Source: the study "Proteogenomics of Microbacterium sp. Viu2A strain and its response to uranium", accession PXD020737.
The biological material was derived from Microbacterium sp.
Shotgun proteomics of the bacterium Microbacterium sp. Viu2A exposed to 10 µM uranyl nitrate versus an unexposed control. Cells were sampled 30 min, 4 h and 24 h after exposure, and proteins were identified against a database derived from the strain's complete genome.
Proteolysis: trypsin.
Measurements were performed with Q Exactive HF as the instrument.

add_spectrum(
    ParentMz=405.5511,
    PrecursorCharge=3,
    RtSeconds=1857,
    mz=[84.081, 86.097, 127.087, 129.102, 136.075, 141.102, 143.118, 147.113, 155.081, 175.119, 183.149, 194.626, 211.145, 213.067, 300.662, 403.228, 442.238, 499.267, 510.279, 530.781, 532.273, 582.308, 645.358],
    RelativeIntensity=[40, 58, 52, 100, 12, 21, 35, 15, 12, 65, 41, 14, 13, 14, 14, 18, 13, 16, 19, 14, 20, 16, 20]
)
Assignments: imm(K-NH3) at 84.081 | imm(L/I) at 86.097 | a2+ at 127.087 | b2+ at 155.081 | y1+ at 175.119 | y3+ at 403.228 | y9++ at 530.781 | y4+ at 532.273 | y5+ at 645.358
Peptide: GPGETKIELDR - very high, 99%
Monoisotopic mass: 1213.6303 Da
Share of listed intensity explained: 47%
Bonds covered: 5 of 10
Precursor neutral mass: 1213.631 Da